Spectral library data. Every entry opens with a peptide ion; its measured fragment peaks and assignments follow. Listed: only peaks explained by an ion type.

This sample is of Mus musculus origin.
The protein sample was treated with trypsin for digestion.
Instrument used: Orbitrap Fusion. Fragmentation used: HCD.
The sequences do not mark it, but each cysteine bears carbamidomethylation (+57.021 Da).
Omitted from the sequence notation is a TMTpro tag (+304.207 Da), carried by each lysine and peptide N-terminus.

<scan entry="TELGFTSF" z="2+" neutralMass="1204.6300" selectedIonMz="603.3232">
<masses>120.081 161.092 166.086 171.077 189.087 231.113 235.108 249.124 253.119 305.216 406.263 535.306 620.396 630.382 648.391 687.402 705.412 824.486 852.480 935.519 953.526</masses>
<heights>84 10 37 12 12 6 5 4 24 6 11 45 5 4 30 4 100 24 28 6 6</heights>
<annotation>"imm. F" "TS-CO internal" "y1" "TS-H2O internal" "TS internal" "FT-H2O internal" "y2-H2O" "FT internal" "y2" "intact tag" "b1" "b2" "a3" "b3-H2O" "b3" "b4-H2O" "b4" "a5" "b5" "b6-H2O" "b6"</annotation>
</scan>
Probability: 99%